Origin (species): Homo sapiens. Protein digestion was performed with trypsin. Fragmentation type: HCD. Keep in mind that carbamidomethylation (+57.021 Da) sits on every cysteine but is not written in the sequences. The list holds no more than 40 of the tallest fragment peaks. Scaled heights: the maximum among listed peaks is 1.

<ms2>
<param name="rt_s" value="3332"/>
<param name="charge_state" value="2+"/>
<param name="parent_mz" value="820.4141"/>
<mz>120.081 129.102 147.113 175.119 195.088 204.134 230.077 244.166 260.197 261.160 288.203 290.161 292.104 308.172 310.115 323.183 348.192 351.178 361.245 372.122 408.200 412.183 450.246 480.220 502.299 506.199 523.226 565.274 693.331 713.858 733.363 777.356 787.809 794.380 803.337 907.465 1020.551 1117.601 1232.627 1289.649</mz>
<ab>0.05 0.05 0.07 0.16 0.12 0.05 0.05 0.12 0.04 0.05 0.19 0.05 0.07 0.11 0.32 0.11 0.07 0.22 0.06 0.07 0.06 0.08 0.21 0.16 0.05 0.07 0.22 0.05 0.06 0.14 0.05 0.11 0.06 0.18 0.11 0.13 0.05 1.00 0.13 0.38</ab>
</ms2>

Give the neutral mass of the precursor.
(m/z − 1.00728) × 2 = 1638.814 Da.

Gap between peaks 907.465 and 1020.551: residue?
The spacing of 113.086 matches leucine or isoleucine (L/I), whose residue mass is 113.084.

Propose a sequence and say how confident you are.
[Carbamyl]-GLHGDPLLTQDFQR
How sure: almost certain, 99%

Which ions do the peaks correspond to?
120.081 (immonium F), 175.119 (y1), 195.088 (int. HG), 308.172 (int. LHG), 310.115 (int. HGD), 323.183 (a3), 351.178 (b3), 408.200 (b4), 450.246 (y3), 523.226 (b5), 565.274 (y4), 693.331 (y5), 713.858 (y12++), 733.363 (b7), 777.356 (y6-NH3), 794.380 (y6), 907.465 (y7), 1020.551 (y8), 1117.601 (y9), 1232.627 (y10), 1289.649 (y11)

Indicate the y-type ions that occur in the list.
y1, y3, y4, y5, y6, y7, y8, y9, y10, y11 and y12.

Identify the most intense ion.
The annotation at m/z 1117.601 is y9, which stands for the last 9 residues (PLLTQDFQR), charge 1+.

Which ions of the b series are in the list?
b3, b4, b5 and b7.

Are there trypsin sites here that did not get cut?
None.